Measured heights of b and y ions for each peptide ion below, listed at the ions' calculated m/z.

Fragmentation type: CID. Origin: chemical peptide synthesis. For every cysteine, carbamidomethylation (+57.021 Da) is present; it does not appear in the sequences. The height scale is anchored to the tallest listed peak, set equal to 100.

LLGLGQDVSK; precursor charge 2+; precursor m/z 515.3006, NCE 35
{227.175, 21%} [b_2]
{234.145, 3%} [y_2]
{284.197, 13%} [b_3]
{333.213, 3%} [y_3]
{397.281, 11%} [b_4]
{402.217, 4%} [y_8^2]
{448.240, 3%} [y_4]
{454.302, 2%} [b_5]
{458.759, 11%} [y_9^2]
{576.299, 4%} [y_5]
{582.361, 1%} [b_6]
{633.320, 53%} [y_6]
{697.388, 2%} [b_7]
{746.404, 7%} [y_7]
{796.456, 4%} [b_8]
{803.426, 100%} [y_8]
{883.488, 2%} [b_9]
{916.510, 3%} [y_9]

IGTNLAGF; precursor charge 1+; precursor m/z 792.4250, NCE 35
{272.160, 3%} [b_3]
{294.145, 6%} [y_3]
{386.203, 32%} [b_4]
{407.229, 5%} [y_4]
{499.287, 46%} [b_5]
{521.272, 6%} [y_5]
{570.325, 100%} [b_6]
{622.320, 10%} [y_6]
{627.346, 63%} [b_7]
{679.341, 14%} [y_7]

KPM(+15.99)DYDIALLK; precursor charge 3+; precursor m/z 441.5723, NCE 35
{130.602, 4%} [y_2^2]
{147.113, 13%} [y_1]
{187.099, 2%} [b_3^2]
{222.663, 14%} [y_4^2]
{226.155, 12%} [b_2]
{244.612, 3%} [b_4^2]
{260.197, 44%} [y_2]
{279.205, 45%} [y_5^2]
{326.144, 13%} [b_5^2]
{336.718, 14%} [y_6^2]
{373.190, 100%} [b_3]
{383.657, 83%} [b_6^2]
{418.250, 6%} [y_7^2]
{444.318, 1%} [y_4]
{475.718, 57%} [b_8^2]
{488.217, 17%} [b_4]
{532.260, 22%} [b_9^2]
{549.281, 18%} [y_9^2]
{557.402, 56%} [y_5]
{588.802, 12%} [b_10^2]
{597.807, 2%} [y_10^2]
{651.281, 11%} [b_5]
{672.429, 40%} [y_6]
{766.308, 93%} [b_6]
{879.392, 13%} [b_7]
{950.519, 3%} [y_8]

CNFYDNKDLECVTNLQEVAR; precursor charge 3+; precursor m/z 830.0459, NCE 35
{246.156, 5%} [y_2]
{275.081, 6%} [b_2]
{345.224, 11%} [y_3]
{358.208, 3%} [y_6^2]
{415.230, 2%} [y_7^2]
{422.149, 16%} [b_3]
{465.754, 3%} [y_8^2]
{471.692, 1%} [b_7^2]
{474.267, 31%} [y_4]
{515.288, 1%} [y_9^2]
{529.206, 2%} [b_8^2]
{585.213, 13%} [b_4]
{595.303, 13%} [y_10^2]
{602.326, 56%} [y_5]
{650.269, 13%} [b_10^2]
{659.825, 6%} [y_11^2]
{700.240, 13%} [b_5]
{715.410, 39%} [y_6]
{716.367, 20%} [y_12^2]
{730.284, 28%} [b_11^2]
{773.880, 6%} [y_13^2]
{779.819, 38%} [b_12^2]
{814.282, 9%} [b_6]
{887.364, 21%} [b_14^2]
{894.949, 18%} [y_15^2]
{930.500, 100%} [y_8]
{942.377, 5%} [b_7]
{943.906, 73%} [b_15^2]
{952.463, 20%} [y_16^2]
{1007.935, 22%} [b_16^2]
{1029.569, 20%} [y_9]
{1033.994, 32%} [y_17^2]
{1057.404, 7%} [b_8]
{1072.457, 35%} [b_17^2]
{1107.528, 32%} [y_18^2]
{1121.991, 18%} [b_18^2]
{1157.509, 20%} [b_19^2]
{1170.488, 12%} [b_9]
{1189.599, 12%} [y_10]
{1299.531, 18%} [b_10]
{1318.642, 7%} [y_11]
{1431.726, 1%} [y_12]
{1459.562, 2%} [b_11]
{1558.630, 4%} [b_12]

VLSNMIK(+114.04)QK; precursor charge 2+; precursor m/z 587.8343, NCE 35
{213.160, 17%} [b_2]
{275.171, 7%} [y_2]
{300.192, 6%} [b_3]
{315.700, 2%} [y_4^2]
{414.235, 5%} [b_4]
{438.242, 3%} [y_6^2]
{450.752, 2%} [b_7^2]
{481.758, 100%} [y_7^2]
{514.781, 3%} [b_8^2]
{517.309, 56%} [y_3]
{538.300, 24%} [y_8^2]
{545.275, 20%} [b_5]
{630.393, 40%} [y_4]
{658.359, 12%} [b_6]
{761.434, 16%} [y_5]
{875.477, 14%} [y_6]
{900.497, 12%} [b_7]
{962.509, 63%} [y_7]
{1028.556, 17%} [b_8]
{1075.593, 1%} [y_8]

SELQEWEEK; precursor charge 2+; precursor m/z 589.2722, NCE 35
{217.082, 46%} [b_2]
{276.155, 13%} [y_2]
{330.166, 26%} [b_3]
{405.198, 21%} [y_3]
{424.693, 2%} [y_6^2]
{458.225, 17%} [b_4]
{481.235, 80%} [y_7^2]
{545.756, 4%} [y_8^2]
{720.320, 73%} [y_5]
{773.346, 16%} [b_6]
{848.378, 74%} [y_6]
{902.389, 14%} [b_7]
{961.463, 100%} [y_7]
{1031.432, 12%} [b_8]

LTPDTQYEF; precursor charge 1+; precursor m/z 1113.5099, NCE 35
{586.251, 2%} [y_4]
{656.325, 6%} [b_6]
{687.298, 3%} [y_5]
{802.325, 3%} [y_6]
{819.388, 10%} [b_7]
{899.378, 100%} [y_7]
{948.431, 20%} [b_8]
{1000.426, 3%} [y_8]

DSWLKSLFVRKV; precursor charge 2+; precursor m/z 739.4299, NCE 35
{246.181, 4%} [y_2]
{381.255, 3%} [y_6^2]
{389.146, 17%} [b_3]
{402.282, 10%} [y_3]
{424.771, 1%} [y_7^2]
{488.819, 6%} [y_8^2]
{489.258, 2%} [b_8^2]
{501.351, 11%} [y_4]
{502.230, 14%} [b_4]
{545.361, 10%} [y_9^2]
{616.843, 9%} [b_10^2]
{630.325, 6%} [b_5]
{638.400, 20%} [y_10^2]
{648.419, 31%} [y_5]
{680.890, 87%} [b_11^2]
{681.916, 95%} [y_11^2]
{717.357, 13%} [b_6]
{761.503, 24%} [y_6]
{830.441, 9%} [b_7]
{848.535, 100%} [y_7]
{976.630, 60%} [y_8]
{977.509, 26%} [b_8]
{1076.578, 4%} [b_9]
{1089.714, 13%} [y_9]
{1232.679, 12%} [b_10]

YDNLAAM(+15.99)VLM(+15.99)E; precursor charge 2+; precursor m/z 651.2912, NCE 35
{279.098, 2%} [b_2]
{295.096, 61%} [y_2]
{393.140, 12%} [b_3]
{408.180, 60%} [y_3]
{506.225, 24%} [b_4]
{507.248, 98%} [y_4]
{577.262, 100%} [b_5]
{725.321, 98%} [y_6]
{795.334, 45%} [b_7]
{796.358, 62%} [y_7]
{894.403, 26%} [b_8]
{909.442, 7%} [y_8]
{1007.487, 46%} [b_9]
{1023.485, 2%} [y_9]
{1154.522, 22%} [b_10]

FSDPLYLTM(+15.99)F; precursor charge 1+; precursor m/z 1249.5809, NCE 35
{414.169, 7%} [y_3]
{527.253, 9%} [y_4]
{560.271, 3%} [b_5]
{690.317, 33%} [y_5]
{723.335, 44%} [b_6]
{803.401, 2%} [y_6]
{836.419, 100%} [b_7]
{900.454, 67%} [y_7]
{937.467, 62%} [b_8]
{1015.480, 14%} [y_8]
{1084.502, 83%} [b_9]

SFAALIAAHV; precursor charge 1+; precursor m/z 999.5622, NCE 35
{326.182, 2%} [y_3]
{397.219, 13%} [y_4]
{490.266, 9%} [b_5]
{510.303, 9%} [y_5]
{603.350, 8%} [b_6]
{623.388, 5%} [y_6]
{674.387, 19%} [b_7]
{694.425, 4%} [y_7]
{745.424, 23%} [b_8]
{765.462, 7%} [y_8]
{882.483, 100%} [b_9]
{912.530, 1%} [y_9]